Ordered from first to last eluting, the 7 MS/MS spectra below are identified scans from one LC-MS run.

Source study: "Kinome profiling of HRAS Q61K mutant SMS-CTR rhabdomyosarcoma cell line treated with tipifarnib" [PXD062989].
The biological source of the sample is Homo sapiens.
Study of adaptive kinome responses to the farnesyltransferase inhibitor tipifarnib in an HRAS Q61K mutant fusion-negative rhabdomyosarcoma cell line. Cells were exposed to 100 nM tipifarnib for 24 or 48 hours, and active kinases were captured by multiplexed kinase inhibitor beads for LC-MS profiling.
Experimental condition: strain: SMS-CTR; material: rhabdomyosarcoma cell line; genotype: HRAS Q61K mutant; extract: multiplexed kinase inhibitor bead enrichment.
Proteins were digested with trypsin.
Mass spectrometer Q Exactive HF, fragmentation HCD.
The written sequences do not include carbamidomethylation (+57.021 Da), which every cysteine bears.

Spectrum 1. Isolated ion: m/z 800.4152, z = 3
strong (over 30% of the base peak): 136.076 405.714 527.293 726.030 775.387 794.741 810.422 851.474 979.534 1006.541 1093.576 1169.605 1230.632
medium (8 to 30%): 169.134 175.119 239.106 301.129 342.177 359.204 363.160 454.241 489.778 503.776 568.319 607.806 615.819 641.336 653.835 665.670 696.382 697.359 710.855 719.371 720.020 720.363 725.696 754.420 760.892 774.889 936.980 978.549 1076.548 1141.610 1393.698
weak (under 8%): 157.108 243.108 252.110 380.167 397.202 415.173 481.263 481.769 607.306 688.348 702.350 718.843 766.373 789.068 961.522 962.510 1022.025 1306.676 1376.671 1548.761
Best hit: RPAGSVQNPVYHNQPLNPAPSR
Est. probability: 99%
Other contenders: -
Precursor mass error: -0.7 ppm
Share of listed intensity explained: 83%
Cleavages seen: 14 of 21
Peak assignments:
ion	m/z
imm(Y)	136.076
y1-H2O	157.108
y1	175.119
internal QN	243.108
internal HN	252.110
internal YH	301.129
y3-NH3	342.177
y3	359.204
internal HNQ	380.167
b8-NH3++	397.202
b8++	405.714
internal YHN	415.173
b9++	454.241
y9-H2O++	481.263
y9-H2O++ 13C	481.769
b10++	503.776
y5	527.293
b6	568.319
y11-NH3++	607.306
y11++	615.819
y6	641.336
b12++	653.835
y12-H2O++	688.348
b7	696.382
y12++	697.359
b13-NH3++	702.350
b13++	710.855
y7	754.420
b14-NH3++	766.373
b14++	774.889
b14++ 13C	775.387
prec-NH3+++	794.741
b8	810.422
y8	851.474
b17++	936.980
y9-H2O	961.522
y9-NH3	962.510
a10	978.549
y9	979.534
b10	1006.541
y10-NH3	1076.548
y10	1093.576
a11	1141.610
b11	1169.605
y11	1230.632
b12	1306.676
y12-NH3	1376.671
y12	1393.698
b14	1548.761

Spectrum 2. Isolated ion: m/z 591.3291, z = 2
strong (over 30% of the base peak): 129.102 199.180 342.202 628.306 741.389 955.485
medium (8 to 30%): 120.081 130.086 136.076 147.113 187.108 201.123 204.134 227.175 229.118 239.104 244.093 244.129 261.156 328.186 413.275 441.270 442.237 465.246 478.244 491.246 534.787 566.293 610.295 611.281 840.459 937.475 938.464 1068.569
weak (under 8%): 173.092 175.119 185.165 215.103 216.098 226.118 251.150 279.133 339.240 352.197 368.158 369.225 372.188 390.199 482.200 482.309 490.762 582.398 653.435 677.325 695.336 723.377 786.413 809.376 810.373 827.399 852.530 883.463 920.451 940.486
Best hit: LLDVIHTENK
Est. probability: 99%
Other contenders: -
Precursor mass error: -1.3 ppm
Share of listed intensity explained: 78%
Cleavages seen: 9 of 9
Peak assignments:
ion	m/z
y1-H2O	129.102
y1-NH3	130.086
y1	147.113
internal DV-CO	187.108
a2	199.180
internal LD-CO	201.123
internal DV	215.103
internal EN-CO	216.098
b2	227.175
internal LD	229.118
internal EN	244.093
y2-NH3	244.129
internal IH	251.150
y2	261.156
internal LDV	328.186
b3	342.202
internal IHT	352.197
internal HTE	368.158
y3-H2O	372.188
y3	390.199
a4	413.275
b4	441.270
internal DVIH	465.246
y8++	478.244
internal HTEN	482.200
y4	491.246
y9++	534.787
y5-H2O	610.295
y5-NH3	611.281
y5	628.306
y6-H2O	723.377
y6	741.389
y7	840.459
y8-H2O	937.475
y8-NH3	938.464
y8	955.485
y9	1068.569

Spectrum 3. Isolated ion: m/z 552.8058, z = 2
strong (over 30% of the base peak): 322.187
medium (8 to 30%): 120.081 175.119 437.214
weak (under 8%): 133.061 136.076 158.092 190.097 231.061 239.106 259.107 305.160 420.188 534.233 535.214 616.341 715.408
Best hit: [Acetyl]-SFLVSKPER
Est. probability: 90%
Other contenders: -
Precursor mass error: -0.4 ppm
Share of listed intensity explained: 18%
Cleavages seen: 3 of 8
Peak assignments:
ion	m/z
imm(F)	120.081
y1-NH3	158.092
y1	175.119
b2-H2O	259.107
y5	616.341
y6	715.408

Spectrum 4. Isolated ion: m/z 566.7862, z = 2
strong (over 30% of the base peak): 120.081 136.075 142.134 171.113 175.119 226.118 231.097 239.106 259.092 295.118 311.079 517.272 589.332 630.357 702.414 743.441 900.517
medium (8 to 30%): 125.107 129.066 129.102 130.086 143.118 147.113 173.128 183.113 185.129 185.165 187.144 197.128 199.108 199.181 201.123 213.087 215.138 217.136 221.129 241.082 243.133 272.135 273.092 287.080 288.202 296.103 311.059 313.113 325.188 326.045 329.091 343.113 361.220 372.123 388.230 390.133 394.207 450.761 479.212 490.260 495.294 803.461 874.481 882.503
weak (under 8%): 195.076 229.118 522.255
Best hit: EEMLLEVNR
Est. probability: 99%
Other contenders: -
Precursor mass error: -1.4 ppm
Share of listed intensity explained: 27%
Cleavages seen: 6 of 8
Peak assignments:
ion	m/z
y1	175.119
a2	231.097
b2-H2O	241.082
b2	259.092
y2-NH3	272.135
b3-H2O	372.123
y3	388.230
b3	390.133
y4	517.272
y5	630.357
y6	743.441
y7	874.481

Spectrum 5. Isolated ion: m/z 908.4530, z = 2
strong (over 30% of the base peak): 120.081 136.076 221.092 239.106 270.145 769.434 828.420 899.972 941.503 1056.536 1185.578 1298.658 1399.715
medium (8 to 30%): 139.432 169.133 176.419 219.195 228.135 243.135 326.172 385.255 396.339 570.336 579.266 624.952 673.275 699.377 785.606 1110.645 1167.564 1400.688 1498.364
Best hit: SSLETLEDIEENAPLR
Est. probability: 99%
Other contenders: -
Precursor mass error: +0.9 ppm
Share of listed intensity explained: 47%
Cleavages seen: 9 of 15
Peak assignments:
ion	m/z
internal LE	243.135
b3-H2O	270.145
y3	385.255
y5	570.336
y6	699.377
y7	828.420
y8	941.503
y9	1056.536
y10-H2O	1167.564
y10	1185.578
y11	1298.658
y12	1399.715

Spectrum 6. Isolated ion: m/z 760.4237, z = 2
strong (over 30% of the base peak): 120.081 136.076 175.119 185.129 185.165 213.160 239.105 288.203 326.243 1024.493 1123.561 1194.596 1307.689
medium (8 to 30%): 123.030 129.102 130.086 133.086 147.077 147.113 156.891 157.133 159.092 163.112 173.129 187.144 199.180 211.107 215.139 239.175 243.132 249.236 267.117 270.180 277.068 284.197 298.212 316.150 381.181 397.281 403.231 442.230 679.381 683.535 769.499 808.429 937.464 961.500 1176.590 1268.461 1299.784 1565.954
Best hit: VLLAVSEEYLDLR
Est. probability: 99%
Other contenders: -
Precursor mass error: +2.3 ppm
Share of listed intensity explained: 65%
Cleavages seen: 10 of 12
Peak assignments:
ion	m/z
imm(Y)	136.076
internal LA-CO	157.133
y1	175.119
internal LA	185.129
a2	185.165
b2	213.160
internal LAV	284.197
y2	288.203
internal LLA	298.212
internal VSE	316.150
b3	326.243
b4	397.281
y3	403.231
y5	679.381
y6	808.429
y7	937.464
y8	1024.493
y9	1123.561
y10-H2O	1176.590
y10	1194.596
y11	1307.689

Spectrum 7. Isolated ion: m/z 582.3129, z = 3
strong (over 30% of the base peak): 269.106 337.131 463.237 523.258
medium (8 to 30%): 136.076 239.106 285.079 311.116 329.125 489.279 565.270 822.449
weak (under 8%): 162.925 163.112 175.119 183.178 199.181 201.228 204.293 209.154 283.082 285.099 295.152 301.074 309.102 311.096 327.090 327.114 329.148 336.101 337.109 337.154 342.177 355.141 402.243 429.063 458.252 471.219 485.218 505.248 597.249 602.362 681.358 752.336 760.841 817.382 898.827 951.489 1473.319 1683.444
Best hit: NNLEPILEGYISNLR
Est. probability: 90%
Other contenders: -
Precursor mass error: +0.8 ppm
Share of listed intensity explained: 12%
Cleavages seen: 9 of 14
Peak assignments:
ion	m/z
imm(Y)	136.076
y1	175.119
b3	342.177
y3	402.243
b4	471.219
y4	489.279
y5	602.362
b6	681.358
y7	822.449
y8	951.489